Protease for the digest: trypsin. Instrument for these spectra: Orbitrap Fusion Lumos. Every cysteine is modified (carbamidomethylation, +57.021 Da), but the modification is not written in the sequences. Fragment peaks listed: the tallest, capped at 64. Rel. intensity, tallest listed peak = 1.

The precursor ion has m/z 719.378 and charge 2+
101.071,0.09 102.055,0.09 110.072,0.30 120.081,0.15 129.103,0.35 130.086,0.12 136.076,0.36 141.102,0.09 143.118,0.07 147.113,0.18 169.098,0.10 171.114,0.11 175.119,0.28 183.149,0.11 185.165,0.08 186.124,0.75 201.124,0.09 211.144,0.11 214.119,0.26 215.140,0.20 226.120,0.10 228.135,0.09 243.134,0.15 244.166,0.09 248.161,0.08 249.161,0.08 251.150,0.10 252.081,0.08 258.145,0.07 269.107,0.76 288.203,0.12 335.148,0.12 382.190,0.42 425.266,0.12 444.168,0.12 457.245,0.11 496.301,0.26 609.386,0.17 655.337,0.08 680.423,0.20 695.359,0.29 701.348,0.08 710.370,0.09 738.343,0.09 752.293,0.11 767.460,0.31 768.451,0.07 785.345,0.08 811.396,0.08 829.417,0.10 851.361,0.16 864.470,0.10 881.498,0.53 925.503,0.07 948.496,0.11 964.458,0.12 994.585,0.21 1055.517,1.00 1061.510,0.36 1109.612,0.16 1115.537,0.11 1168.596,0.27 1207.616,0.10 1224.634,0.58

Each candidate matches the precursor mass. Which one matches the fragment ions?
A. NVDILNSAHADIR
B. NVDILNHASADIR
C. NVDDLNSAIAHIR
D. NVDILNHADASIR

(C)
Matching b and y ions: 5 for A, 5 for B, 13 for C and 5 for D.

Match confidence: 0.99
What each peak is: [(186.124, "a2"), (1224.634, "y11"), (881.498, "y8"), (767.460, "y7"), (110.072, "H immonium"), (175.119, "y1"), (496.301, "y4"), (214.119, "b2"), (994.585, "y9"), (680.423, "y6"), (609.386, "y5"), (1109.612, "y10"), (288.203, "y2"), (444.168, "b4"), (425.266, "y3"), (864.470, "y8-NH3"), (1207.616, "y11-NH3"), (710.370, "prec-H2O 2+")]